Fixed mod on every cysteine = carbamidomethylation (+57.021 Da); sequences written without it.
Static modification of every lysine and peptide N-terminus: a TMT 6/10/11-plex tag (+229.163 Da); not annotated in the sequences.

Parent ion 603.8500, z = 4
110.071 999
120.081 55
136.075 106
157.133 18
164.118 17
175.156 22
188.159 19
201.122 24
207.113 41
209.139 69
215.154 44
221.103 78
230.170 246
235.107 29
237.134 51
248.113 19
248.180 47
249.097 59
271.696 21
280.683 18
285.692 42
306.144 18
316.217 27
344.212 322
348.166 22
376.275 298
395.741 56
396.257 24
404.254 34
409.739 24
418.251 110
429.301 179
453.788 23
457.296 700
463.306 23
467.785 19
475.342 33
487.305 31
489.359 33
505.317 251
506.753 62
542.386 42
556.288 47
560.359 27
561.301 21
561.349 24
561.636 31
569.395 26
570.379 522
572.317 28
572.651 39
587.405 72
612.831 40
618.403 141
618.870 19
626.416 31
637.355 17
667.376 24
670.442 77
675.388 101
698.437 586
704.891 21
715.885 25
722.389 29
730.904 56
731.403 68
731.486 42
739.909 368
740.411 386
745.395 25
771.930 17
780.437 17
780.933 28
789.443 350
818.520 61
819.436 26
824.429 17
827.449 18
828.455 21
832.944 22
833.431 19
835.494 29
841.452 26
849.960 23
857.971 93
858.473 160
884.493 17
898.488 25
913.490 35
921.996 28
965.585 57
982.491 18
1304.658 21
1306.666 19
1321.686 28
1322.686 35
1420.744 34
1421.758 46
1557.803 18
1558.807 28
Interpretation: NIIQHVENNRFSLLEK
How sure: confident
Calculated mass: 2411.3691 Da; Precursor mass error: +0.8 ppm; Observed mass: 2411.371 Da
Ion assignments:
imm H: 110.071
imm F: 120.081
internal-SL: 201.122
internal-FS-CO: 207.113
internal-HV-CO: 209.139
intact tag: 230.170
internal-FS: 235.107
internal-HV: 237.134
a1: 316.217
b1: 344.212
y1: 376.275
b5-NH3++: 409.739
b5++: 418.251
a2: 429.301
b2: 457.296
b6++: 467.785
y2-H2O: 487.305
y2: 505.317
a3: 542.386
b12+++: 561.301
y7++: 561.349
b12+++ iso1: 561.636
b3: 570.379
y12+++: 572.317
y12+++ iso1: 572.651
y3: 618.403
a4: 670.442
y9++: 675.388
b4: 698.437
b10-NH3++: 715.885
y10-H2O++: 730.904
y10-NH3++: 731.403
y4: 731.486
y10++: 739.909
y10++ iso1: 740.411
y11-H2O++: 780.437
y11-NH3++: 780.933
y11++: 789.443
y5: 818.520
b12-NH3++: 832.944
b5: 835.494
b12++: 841.452
y12++: 857.971
y12++ iso1: 858.473
y13-NH3++: 913.490
y13++: 921.996
y6: 965.585

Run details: Enzyme: trypsin.